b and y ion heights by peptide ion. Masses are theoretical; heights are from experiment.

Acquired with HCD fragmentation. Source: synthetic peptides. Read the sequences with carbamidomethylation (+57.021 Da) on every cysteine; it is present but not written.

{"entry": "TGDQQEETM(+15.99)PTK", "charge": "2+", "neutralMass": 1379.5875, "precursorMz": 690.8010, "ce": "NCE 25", "peaks": [[147.113, 14, "y(1)"], [159.076, 9, "b(2)"], [248.160, 5, "y(2)"], [274.103, 23, "b(3)"], [345.213, 100, "y(3)"], [402.162, 35, "b(4)"], [490.224, 4, "y(8) 2+"], [492.249, 19, "y(4)"], [530.221, 26, "b(5)"], [554.253, 24, "y(9) 2+"], [593.296, 31, "y(5)"], [611.766, 19, "y(10) 2+"], [640.277, 9, "y(11) 2+"], [659.263, 11, "b(6)"], [722.339, 52, "y(6)"], [788.306, 11, "b(7)"], [851.382, 88, "y(7)"], [889.353, 8, "b(8)"], [979.440, 62, "y(8)"], [1036.389, 24, "b(9)"], [1107.499, 8, "y(9)"], [1222.526, 5, "y(10)"], [1234.489, 7, "b(11)"], [1279.547, 2, "y(11)"]]}

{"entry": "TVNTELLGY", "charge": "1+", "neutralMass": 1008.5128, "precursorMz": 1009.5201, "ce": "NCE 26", "peaks": [[182.081, 1, "y(1)"], [201.123, 6, "b(2)"], [239.103, 4, "y(2)"], [315.166, 21, "b(3)"], [352.187, 7, "y(3)"], [416.214, 21, "b(4)"], [465.271, 11, "y(4)"], [545.257, 74, "b(5)"], [594.313, 7, "y(5)"], [658.341, 100, "b(6)"], [695.361, 5, "y(6)"], [771.425, 48, "b(7)"], [809.404, 5, "y(7)"], [828.446, 20, "b(8)"]]}

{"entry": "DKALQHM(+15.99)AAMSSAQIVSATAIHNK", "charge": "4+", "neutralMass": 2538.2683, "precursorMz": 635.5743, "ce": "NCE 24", "peaks": [[147.113, 6, "y(1)"], [244.129, 12, "b(2)"], [342.195, 8, "y(6) 2+"], [420.705, 10, "b(7) 2+"], [421.230, 6, "y(8) 2+"], [456.224, 11, "b(8) 2+"], [470.764, 13, "y(9) 2+"], [491.742, 12, "b(9) 2+"], [496.231, 6, "b(14) 3+"], [511.299, 6, "y(4)"], [533.925, 8, "b(15) 3+"], [557.263, 6, "b(10) 2+"], [566.948, 13, "b(16) 3+"], [582.336, 14, "y(5)"], [595.959, 9, "b(17) 3+"], [644.295, 10, "b(12) 2+"], [679.813, 20, "b(13) 2+"], [683.383, 24, "y(6)"], [713.886, 8, "y(14) 2+"], [743.842, 100, "b(14) 2+"], [754.421, 14, "y(7)"], [766.056, 15, "y(22) 3+"], [779.406, 8, "y(15) 2+"], [800.385, 51, "b(15) 2+"], [840.403, 24, "b(7)"], [841.453, 68, "y(8)"], [849.919, 12, "b(16) 2+"], [850.443, 9, "y(17) 2+"], [940.521, 24, "y(9)"]]}

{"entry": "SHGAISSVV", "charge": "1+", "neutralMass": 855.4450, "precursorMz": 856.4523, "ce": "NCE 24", "peaks": [[225.098, 7, "b(2)"], [282.120, 3, "b(3)"], [353.157, 21, "b(4)"], [466.241, 61, "b(5)"], [553.273, 24, "b(6)"], [632.361, 9, "y(7)"], [640.305, 20, "b(7)"], [739.373, 100, "b(8)"]]}

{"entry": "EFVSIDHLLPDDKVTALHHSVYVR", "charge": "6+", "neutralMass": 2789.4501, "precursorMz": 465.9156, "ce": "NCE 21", "peaks": [[274.187, 3, "y(2)"], [277.118, 3, "b(2)"], [380.709, 11, "y(6) 2+"], [427.907, 3, "y(11) 3+"], [437.251, 18, "y(3)"], [449.238, 8, "y(7) 2+"], [470.605, 4, "y(12) 3+"], [505.780, 3, "y(8) 2+"], [508.948, 30, "y(13) 3+"], [536.319, 3, "y(4)"], [541.299, 4, "y(9) 2+"], [547.290, 6, "y(14) 3+"], [579.641, 100, "y(15) 3+"], [591.823, 15, "y(10) 2+"], [617.336, 5, "y(16) 3+"], [623.351, 5, "y(5)"], [641.357, 7, "y(11) 2+"], [691.330, 2, "b(6)"], [691.335, 2, "b(12) 2+"], [760.410, 3, "y(6)"]]}

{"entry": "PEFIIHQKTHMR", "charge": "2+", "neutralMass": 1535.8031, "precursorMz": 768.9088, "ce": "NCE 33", "peaks": [[175.119, 22, "y(1)"], [227.103, 61, "b(2)"], [306.159, 7, "y(2)"], [374.171, 86, "b(3)"], [443.218, 15, "y(3)"], [469.243, 24, "y(7) 2+"], [487.255, 48, "b(4)"], [497.279, 11, "b(8) 2+"], [525.785, 17, "y(8) 2+"], [544.266, 20, "y(4)"], [582.327, 15, "y(9) 2+"], [600.339, 10, "b(5)"], [655.861, 43, "y(10) 2+"], [672.361, 25, "y(5)"], [720.382, 12, "y(11) 2+"], [737.398, 17, "b(6)"], [800.420, 50, "y(6)"], [865.457, 10, "b(7)"], [937.478, 100, "y(7)"], [993.552, 6, "b(8)"], [1050.562, 65, "y(8)"], [1163.647, 22, "y(9)"], [1310.715, 8, "y(10)"]]}

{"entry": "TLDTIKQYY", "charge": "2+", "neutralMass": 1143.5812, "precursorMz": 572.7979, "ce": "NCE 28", "peaks": [[182.081, 44, "y(1)"], [215.139, 69, "b(2)"], [330.166, 27, "b(3)"], [345.145, 21, "y(2)"], [400.729, 2, "b(7) 2+"], [408.219, 1, "y(6) 2+"], [431.214, 13, "b(4)"], [473.203, 6, "y(3)"], [482.261, 2, "b(8) 2+"], [522.274, 1, "y(8) 2+"], [544.298, 6, "b(5)"], [601.298, 36, "y(4)"], [672.393, 3, "b(6)"], [714.382, 16, "y(5)"], [800.451, 29, "b(7)"], [815.430, 22, "y(6)"], [930.457, 100, "y(7)"], [963.515, 20, "b(8)"], [1043.541, 3, "y(8)"]]}

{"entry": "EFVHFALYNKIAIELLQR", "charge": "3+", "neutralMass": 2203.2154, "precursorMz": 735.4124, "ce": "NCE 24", "peaks": [[175.119, 8, "y(1)"], [277.118, 15, "b(2)"], [303.178, 7, "y(2)"], [376.187, 3, "b(3)"], [386.240, 3, "y(6) 2+"], [416.262, 10, "y(3)"], [478.300, 9, "y(8) 2+"], [513.246, 17, "b(4)"], [529.346, 16, "y(4)"], [542.348, 5, "y(9) 2+"], [599.369, 9, "y(10) 2+"], [625.322, 16, "b(10) 2+"], [658.388, 38, "y(5)"], [660.314, 10, "b(5)"], [680.901, 11, "y(11) 2+"], [681.864, 55, "b(11) 2+"], [717.382, 43, "b(12) 2+"], [731.351, 16, "b(6)"], [737.443, 6, "y(12) 2+"], [771.472, 47, "y(6)"], [772.962, 23, "y(13) 2+"], [773.924, 16, "b(13) 2+"], [838.446, 9, "b(14) 2+"], [842.509, 100, "y(7)"], [844.435, 16, "b(7)"], [846.496, 29, "y(14) 2+"], [894.988, 9, "b(15) 2+"], [915.025, 24, "y(15) 2+"], [951.530, 3, "b(16) 2+"], [955.594, 39, "y(8)"], [964.559, 12, "y(16) 2+"], [1007.499, 16, "b(8)"], [1015.559, 4, "b(17) 2+"], [1121.542, 14, "b(9)"], [1249.636, 8, "b(10)"]]}

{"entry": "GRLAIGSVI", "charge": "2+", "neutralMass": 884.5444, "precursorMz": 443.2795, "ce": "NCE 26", "peaks": [[132.102, 60, "y(1)"], [214.130, 1, "b(2)"], [231.170, 15, "y(2)"], [256.171, 1, "b(5) 2+"], [284.682, 1, "b(6) 2+"], [318.202, 1, "y(3)"], [327.214, 1, "b(3)"], [328.198, 7, "b(7) 2+"], [375.224, 1, "y(4)"], [377.732, 2, "b(8) 2+"], [398.251, 4, "b(4)"], [488.308, 1, "y(5)"], [511.335, 13, "b(5)"], [568.357, 9, "b(6)"], [655.389, 87, "b(7)"], [754.457, 100, "b(8)"]]}

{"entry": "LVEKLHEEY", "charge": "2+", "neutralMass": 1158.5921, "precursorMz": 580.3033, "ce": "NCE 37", "peaks": [[182.081, 78, "y(1)"], [213.160, 57, "b(2)"], [311.124, 2, "y(2)"], [342.202, 7, "b(3)"], [360.724, 4, "b(6) 2+"], [409.706, 2, "y(6) 2+"], [425.245, 6, "b(7) 2+"], [440.166, 3, "y(3)"], [470.297, 11, "b(4)"], [474.227, 3, "y(7) 2+"], [489.766, 4, "b(8) 2+"], [523.761, 6, "y(8) 2+"], [577.225, 100, "y(4)"], [583.381, 13, "b(5)"], [690.309, 24, "y(5)"], [720.440, 8, "b(6)"], [818.404, 29, "y(6)"], [849.483, 4, "b(7)"], [947.447, 50, "y(7)"], [978.525, 2, "b(8)"], [1046.515, 17, "y(8)"]]}

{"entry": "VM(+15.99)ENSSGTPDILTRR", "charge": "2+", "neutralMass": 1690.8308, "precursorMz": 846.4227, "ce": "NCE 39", "peaks": [[175.119, 100, "y(1)"], [247.111, 17, "b(2)"], [331.220, 5, "y(2)"], [376.154, 7, "b(3)"], [432.268, 4, "y(3)"], [435.761, 24, "y(7) 2+"], [486.285, 7, "y(8) 2+"], [514.796, 14, "y(9) 2+"], [545.352, 7, "y(4)"], [558.312, 9, "y(10) 2+"], [601.828, 11, "y(11) 2+"], [658.436, 42, "y(5)"], [658.849, 21, "y(12) 2+"], [723.371, 14, "y(13) 2+"], [870.516, 11, "y(7)"], [1028.585, 5, "y(9)"], [1115.617, 6, "y(10)"]]}